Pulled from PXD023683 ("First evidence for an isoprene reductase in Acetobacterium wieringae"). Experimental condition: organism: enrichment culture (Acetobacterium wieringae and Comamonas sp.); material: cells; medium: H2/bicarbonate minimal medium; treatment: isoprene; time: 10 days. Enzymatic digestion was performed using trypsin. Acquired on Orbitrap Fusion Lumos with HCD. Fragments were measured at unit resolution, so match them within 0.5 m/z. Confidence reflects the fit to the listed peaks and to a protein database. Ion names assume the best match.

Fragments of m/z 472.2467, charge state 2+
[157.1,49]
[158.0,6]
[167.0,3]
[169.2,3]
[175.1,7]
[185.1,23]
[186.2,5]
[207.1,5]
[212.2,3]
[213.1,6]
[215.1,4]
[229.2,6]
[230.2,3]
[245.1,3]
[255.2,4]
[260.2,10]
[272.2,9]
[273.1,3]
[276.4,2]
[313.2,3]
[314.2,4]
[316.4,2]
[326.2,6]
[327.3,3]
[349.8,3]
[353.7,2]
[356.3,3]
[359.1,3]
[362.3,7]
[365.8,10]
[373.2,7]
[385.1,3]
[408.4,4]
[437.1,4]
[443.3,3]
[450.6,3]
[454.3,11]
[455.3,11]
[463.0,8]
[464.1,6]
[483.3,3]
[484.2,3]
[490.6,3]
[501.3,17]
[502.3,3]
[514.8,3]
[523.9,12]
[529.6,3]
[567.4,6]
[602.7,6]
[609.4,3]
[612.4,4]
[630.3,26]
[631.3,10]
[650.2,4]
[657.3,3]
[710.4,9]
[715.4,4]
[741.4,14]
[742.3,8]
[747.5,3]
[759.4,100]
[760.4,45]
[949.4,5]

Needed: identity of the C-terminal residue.
R, that is, arginine.

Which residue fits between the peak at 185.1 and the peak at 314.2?
The difference is 129.1, which corresponds to glutamate (E), residue mass 129.0.

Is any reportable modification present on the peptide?
Negative.

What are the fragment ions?
* 157.1 = a2 or y1-H2O
* 167.0 = b2-H2O
* 175.1 = y1
* 185.1 = b2
* 255.2 = y2-NH3
* 272.2 = y2
* 314.2 = b3
* 356.3 = y3-NH3
* 373.2 = y3
* 443.3 = b4
* 463.0 = precursor-H2O(2+)
* 483.3 = y4-H2O
* 484.2 = y4-NH3
* 501.3 = y4
* 502.3 = y4 isotope
* 612.4 = y5-H2O
* 630.3 = y5
* 631.3 = y5 isotope
* 741.4 = y6-H2O or a7
* 759.4 = y6
* 760.4 = y6 isotope

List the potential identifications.
AIEEQTPR
Estimated probability: 99%
Competing matches: none in contention

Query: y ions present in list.
y1, y2, y3, y4, y5 and y6.

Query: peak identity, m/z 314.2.
Assignment for m/z 314.2: b3, i.e. the first 3 residues (AIE), charge 1+.

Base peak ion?
What appears at m/z 759.4 is y6, namely the last 6 residues (EEQTPR), charge 1+.